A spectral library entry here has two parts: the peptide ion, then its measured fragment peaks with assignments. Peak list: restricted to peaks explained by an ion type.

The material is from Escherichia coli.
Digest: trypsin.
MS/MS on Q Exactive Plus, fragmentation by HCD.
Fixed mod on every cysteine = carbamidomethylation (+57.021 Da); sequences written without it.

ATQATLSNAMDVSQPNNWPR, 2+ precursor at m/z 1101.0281
[175.1188, 22] = y1
[200.1022, 34] = internal-QA
[272.1708, 312] = y2
[283.1408, 111] = b3-H2O
[301.1503, 85] = b3
[354.1802, 26] = b4-H2O
[372.1878, 91] = b4
[455.2235, 103] = b5-H2O
[458.2540, 99] = y3
[473.2365, 42] = b5
[568.3083, 165] = b6-H2O
[586.3185, 37] = b6
[655.3409, 34] = b7-H2O
[783.3891, 999] = y6
[858.4328, 119] = b9
[911.4470, 139] = y7
[972.4465, 30] = b10-NH3
[998.4761, 433] = y8
[1097.5493, 183] = y9
[1203.5669, 27] = b12
[1212.5751, 144] = y10
[1343.6188, 232] = y11
[1414.6576, 181] = y12
[1528.6879, 207] = y13
[1598.7114, 41] = y14-NH3
[1615.7256, 335] = y14
[1728.8053, 103] = y15
[1829.8571, 45] = y16
Assignment confidence: very high, 99%

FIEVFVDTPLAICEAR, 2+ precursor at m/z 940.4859
[175.1180, 91] = y1
[201.1224, 100] = internal-EV-CO
[219.1482, 99] = internal-VF-CO
[229.1172, 108] = internal-EV
[233.1641, 829] = a2
[243.1329, 109] = internal-IE
[246.1557, 123] = y2
[247.1426, 125] = internal-VF
[261.1590, 659] = b2
[342.2016, 117] = internal-IEV
[358.1741, 64] = y3-NH3
[362.1696, 66] = internal-FVD
[376.1865, 199] = internal-EVF
[390.2011, 968] = b3
[461.2779, 169] = a4
[475.2548, 66] = internal-EVFV
[489.2693, 376] = b4
[535.2274, 253] = y4
[608.3434, 98] = a5
[636.3362, 171] = b5
[648.3126, 101] = y5
[719.3488, 97] = y6
[735.4050, 27] = b6
[929.4833, 879] = y8
[951.4762, 47] = b8
[1030.5302, 566] = y9
[1127.5503, 83] = y10-H2O
[1145.5588, 999] = y10
[1226.6217, 57] = y11-H2O
[1244.6251, 707] = y11
[1373.6764, 26] = y12-H2O
[1374.6791, 46] = y12-NH3
[1391.6967, 879] = y12
[1473.7281, 25] = y13-NH3
[1490.7620, 207] = y13
[1619.8043, 129] = y14
Assignment confidence: very high, 99%

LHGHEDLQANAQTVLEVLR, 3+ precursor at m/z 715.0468
[158.0927, 75] = y1-NH3
[173.1294, 89] = internal-TV-CO
[175.1190, 169] = y1
[185.1646, 69] = internal-VL-CO
[186.0875, 119] = internal-AN
[200.1030, 71] = internal-QA
[201.1233, 91] = internal-TV
[213.1601, 58] = internal-VL
[215.1389, 53] = internal-LE-CO
[242.1504, 72] = internal-LQ
[243.1337, 55] = internal-LE
[251.1505, 249] = b2
[257.1246, 74] = internal-ANA
[288.2030, 119] = y2
[314.1460, 66] = internal-QAN
[345.1543, 103] = b6 2+
[387.2722, 213] = y3
[401.6966, 104] = b7 2+
[456.7235, 67] = b8-H2O 2+
[465.7254, 589] = b8 2+
[470.2849, 72] = y8-H2O 2+
[501.2430, 403] = b9 2+
[516.3149, 323] = y4
[549.7496, 89] = b10-NH3 2+
[558.2650, 252] = b10 2+
[574.2756, 55] = b5
[593.7841, 346] = b11 2+
[629.3972, 773] = y5
[649.3038, 93] = b12-NH3 2+
[657.8161, 63] = b12 2+
[689.2975, 158] = b6
[699.3304, 135] = b13-H2O 2+
[708.3353, 93] = b13 2+
[728.4663, 574] = y6
[802.3814, 258] = b7
[829.5142, 999] = y7
[930.4437, 264] = b8
[939.5679, 80] = y8-H2O
[940.5532, 138] = y8-NH3
[957.5747, 523] = y8
[1001.4747, 201] = b9
[1028.6119, 266] = y9
[1115.5216, 125] = b10
[1142.6558, 180] = y10
[1186.5675, 148] = b11
[1213.6923, 134] = y11
Assignment confidence: very high, 99%

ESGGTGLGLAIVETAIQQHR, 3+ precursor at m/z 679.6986
[143.1179, 147] = internal-GL-CO
[157.1336, 252] = internal-LA-CO
[159.0766, 144] = internal-GT
[171.1134, 454] = internal-GL
[175.1191, 423] = y1
[185.1281, 136] = internal-LA
[189.0882, 121] = a2
[199.0720, 137] = b2-H2O
[201.1235, 999] = internal-VE-CO
[228.1344, 154] = internal-GLG
[229.1196, 317] = internal-VE
[242.1508, 393] = internal-IQ
[313.1895, 148] = internal-AIQ
[355.2367, 133] = internal-LGLA
[414.1651, 240] = b5-H2O
[440.2400, 115] = y3
[541.2949, 109] = y9 2+
[568.2955, 483] = y4
[633.3556, 364] = y11 2+
[681.3836, 315] = y5
[689.8969, 131] = y12 2+
[718.4049, 826] = y13 2+
[752.4243, 426] = y6
[774.9536, 267] = y14 2+
[803.4613, 378] = y15 2+
[853.4651, 633] = y7
[911.0156, 128] = y18 2+
[982.5099, 681] = y8
[1081.5756, 854] = y9
[1194.6605, 374] = y10
[1265.7113, 120] = y11
Assignment confidence: very high, 99%